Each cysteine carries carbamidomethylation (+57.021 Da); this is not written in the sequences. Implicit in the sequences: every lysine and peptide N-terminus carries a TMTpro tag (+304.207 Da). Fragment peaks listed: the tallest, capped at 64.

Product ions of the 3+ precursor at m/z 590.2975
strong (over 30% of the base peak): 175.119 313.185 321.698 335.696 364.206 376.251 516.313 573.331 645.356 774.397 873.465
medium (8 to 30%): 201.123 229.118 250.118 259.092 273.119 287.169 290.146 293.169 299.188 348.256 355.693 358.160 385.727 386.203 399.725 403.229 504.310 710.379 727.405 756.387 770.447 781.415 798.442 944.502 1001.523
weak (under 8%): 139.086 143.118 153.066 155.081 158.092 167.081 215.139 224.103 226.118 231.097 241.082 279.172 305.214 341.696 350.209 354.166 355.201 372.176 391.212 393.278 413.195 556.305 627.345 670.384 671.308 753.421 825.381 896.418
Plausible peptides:
* AQS[+79.9663]PGAVEEILDR: confident
Chemical formula: C66[13C]7H123N18[15N]2O28P
Calculated mass: 1767.8729 Da
Mass error: -1.3 ppm
Intensity explained: 58%
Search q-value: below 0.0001
Protein match: BET1-like protein (BET1L, Q9NYM9)
Taxon: Homo sapiens
Neutral mass: 1767.871 Da
Order taken from the database: none
Annotation:
ion	m/z
int. PG	155.081
y1-NH3	158.092
y1	175.119
int. VE-CO	201.123
int. PGA	226.118
int. VE	229.118
int. EE-CO	231.097
int. EE-H2O	241.082
int. EE	259.092
y2-NH3	273.119
y2	290.146
intact tag	305.214
a1	348.256
int. EEI-H2O	354.166
int. VEE	358.160
int. EEI	372.176
b1	376.251
y3-NH3	386.203
y3	403.229
b2	504.310
y4	516.313
b3-H3PO4	573.331
y5-H2O	627.345
y5	645.356
b4-H3PO4	670.384
b3	671.308
b5-H3PO4	727.405
y6-H2O	756.387
y6	774.397
b6-H3PO4	798.442
b5	825.381
y7	873.465
b6	896.418
y8	944.502
y9	1001.523

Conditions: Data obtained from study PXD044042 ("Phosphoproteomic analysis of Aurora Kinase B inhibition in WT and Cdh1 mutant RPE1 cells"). The sample derives from Homo sapiens. Conditions of this sample: strain: RPE1; material: cells; tmt mix: wild type and Cdh1 mutant, barasertib and untreated. Digestion: trypsin. Measured on Orbitrap Eclipse (HCD).